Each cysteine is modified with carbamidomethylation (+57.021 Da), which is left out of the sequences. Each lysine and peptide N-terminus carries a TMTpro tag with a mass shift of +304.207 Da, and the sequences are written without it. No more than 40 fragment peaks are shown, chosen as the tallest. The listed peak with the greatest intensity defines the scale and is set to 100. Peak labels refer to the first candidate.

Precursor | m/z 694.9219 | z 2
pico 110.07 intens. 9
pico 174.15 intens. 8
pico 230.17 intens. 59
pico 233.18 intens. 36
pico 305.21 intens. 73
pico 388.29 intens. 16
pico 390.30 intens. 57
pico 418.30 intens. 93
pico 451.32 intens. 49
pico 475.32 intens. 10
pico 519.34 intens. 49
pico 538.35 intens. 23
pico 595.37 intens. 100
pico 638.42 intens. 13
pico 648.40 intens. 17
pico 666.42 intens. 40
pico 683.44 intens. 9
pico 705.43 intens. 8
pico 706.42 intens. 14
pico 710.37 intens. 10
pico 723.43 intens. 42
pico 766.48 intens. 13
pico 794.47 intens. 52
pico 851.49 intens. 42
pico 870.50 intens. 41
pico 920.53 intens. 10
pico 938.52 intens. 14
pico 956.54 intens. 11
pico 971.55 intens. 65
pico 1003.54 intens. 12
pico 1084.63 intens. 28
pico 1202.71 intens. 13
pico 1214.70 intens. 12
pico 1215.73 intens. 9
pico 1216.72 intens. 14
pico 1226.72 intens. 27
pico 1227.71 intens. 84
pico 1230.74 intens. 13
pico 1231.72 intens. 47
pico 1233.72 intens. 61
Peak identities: 451.32 [y1+ +K], 538.35 [y2+ +S], 595.37 [y3+ +G], 723.43 [y4+ +Q], 870.50 [y5+ +F], 971.55 [y6+ +T], 418.30 [b1+ +L], 519.34 [b2+ +T], 666.42 [b3+ +F], 794.47 [b4+ +Q], 851.49 [b5+ +G], 938.52 [b6+ +S], 705.43 [y4-H2O+], 648.40 [b3-H2O+], 920.53 [b6-H2O+], 390.30 [a1+], 638.42 [a3+], 766.48 [a4+], 305.21 [cleaved tag]
ID: LTFQGSK
Probability: 99%
Also possible: none found
PTMs: only the fixed ones
Chemical formula: C51[13C]14H107N11[15N]4O17
From protein: Neuronal cell adhesion molecule (NRCAM, Q92823)
Protein positions: 904-910
Species: Homo sapiens
Observed mass: 1387.829 Da
Peptide ends: one end was not made by the enzyme
Residues the ladder does not order: none

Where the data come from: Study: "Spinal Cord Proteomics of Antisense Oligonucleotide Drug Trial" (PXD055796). Species: Homo sapiens. The sample: run type: fraction series; material: spinal cord tissue; extract: high-pH reversed-phase peptide fraction; fraction: 25. The sample was digested using trypsin. Tandem mass spectra were obtained on Orbitrap Astral by means of HCD fragmentation.